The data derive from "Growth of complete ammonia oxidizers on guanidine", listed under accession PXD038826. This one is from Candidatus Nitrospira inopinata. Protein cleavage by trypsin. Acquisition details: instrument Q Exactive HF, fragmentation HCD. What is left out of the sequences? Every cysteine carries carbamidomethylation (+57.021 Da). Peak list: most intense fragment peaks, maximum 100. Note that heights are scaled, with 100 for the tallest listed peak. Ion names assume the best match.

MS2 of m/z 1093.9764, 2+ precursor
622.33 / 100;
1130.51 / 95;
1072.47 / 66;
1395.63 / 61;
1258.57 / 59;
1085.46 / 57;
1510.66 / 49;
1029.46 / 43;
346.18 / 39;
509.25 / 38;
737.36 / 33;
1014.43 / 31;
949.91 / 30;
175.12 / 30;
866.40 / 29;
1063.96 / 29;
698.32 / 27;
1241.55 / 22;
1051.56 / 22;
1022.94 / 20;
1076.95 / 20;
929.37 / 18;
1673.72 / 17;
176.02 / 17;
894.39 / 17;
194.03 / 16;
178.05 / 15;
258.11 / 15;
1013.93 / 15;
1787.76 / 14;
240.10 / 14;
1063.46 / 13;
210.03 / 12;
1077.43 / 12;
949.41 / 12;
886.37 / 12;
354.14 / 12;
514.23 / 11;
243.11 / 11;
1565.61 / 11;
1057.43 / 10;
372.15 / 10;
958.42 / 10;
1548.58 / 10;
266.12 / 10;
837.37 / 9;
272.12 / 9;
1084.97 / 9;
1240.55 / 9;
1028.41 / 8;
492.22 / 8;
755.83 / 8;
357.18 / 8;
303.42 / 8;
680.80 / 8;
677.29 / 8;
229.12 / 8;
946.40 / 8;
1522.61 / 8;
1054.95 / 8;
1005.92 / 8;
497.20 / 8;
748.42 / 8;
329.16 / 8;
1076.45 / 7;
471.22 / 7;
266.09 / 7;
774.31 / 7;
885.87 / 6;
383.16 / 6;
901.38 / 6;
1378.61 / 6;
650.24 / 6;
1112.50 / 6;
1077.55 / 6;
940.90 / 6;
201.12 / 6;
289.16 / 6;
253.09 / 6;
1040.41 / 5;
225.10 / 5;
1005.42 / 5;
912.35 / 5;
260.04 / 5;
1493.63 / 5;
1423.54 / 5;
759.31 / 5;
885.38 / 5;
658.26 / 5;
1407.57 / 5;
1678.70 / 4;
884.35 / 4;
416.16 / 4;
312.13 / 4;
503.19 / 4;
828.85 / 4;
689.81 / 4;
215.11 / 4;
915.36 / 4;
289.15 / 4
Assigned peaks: 175.12 -> y1 +R | 289.16 -> y2 +N | 346.18 -> y3 +G | 509.25 -> y4 +Y | 622.33 -> y5 +L | 737.36 -> y6 +D | 866.40 -> y7 +E | 1029.46 -> y8 +Y | 1130.51 -> y9 +T | 1258.57 -> y10 +Q | 1395.63 -> y11 +H | 698.32 -> y11^2 | 1510.66 -> y12 +D | 755.83 -> y12^2 | 1673.72 -> y13 +Y | 837.37 -> y13^2 | 1787.76 -> y14 +N | 894.39 -> y14^2 | 958.42 -> y15^2 +Q | 1022.94 -> y16^2 +E | 272.12 -> b2 +[Carbamyl]-VE | 514.23 -> b4 +QN | 677.29 -> b5 +Y | 929.37 -> b7 +DH | 1057.43 -> b8 +Q | 1565.61 -> b12 | 1678.70 -> b13 +L | 949.91 -> b15^2 +YG | 329.16 -> y3-17 | 492.22 -> y4-17 | 1112.50 -> y9-18 | 1240.55 -> y10-18 | 1241.55 -> y10-17 | 1378.61 -> y11-17 | 1493.63 -> y12-17 | 828.85 -> y13-17^2 | 885.38 -> y14-18^2 | 885.87 -> y14-17^2 | 949.41 -> y15-18^2 | 1013.93 -> y16-18^2 | 1014.43 -> y16-17^2 | 383.16 -> b3-17 | 497.20 -> b4-17 | 774.31 -> b6-18 | 912.35 -> b7-17 | 1040.41 -> b8-17 | 1548.58 -> b12-17 | 940.90 -> b15-18^2 | 901.38 -> a7 | 1084.97 -> precursor-18^2 | 1085.46 -> precursor-17^2 | 201.12 -> DL-28 internal | 215.11 -> QN-28 internal | 225.10 -> DH-28 internal | 229.12 -> DL internal | 240.10 -> EQ-18 internal | 243.11 -> QN internal | 253.09 -> DH internal | 258.11 -> EQ internal | 266.12 -> HQ internal | 354.14 -> EQN-18 internal | 372.15 -> EQN internal | 416.16 -> YDH internal | 886.37 -> y14-17^2 M+1
Proposed sequence: [Carbamyl]-VEQNYDHQTYEDLYGNR, 0.60 or none of these, 0.40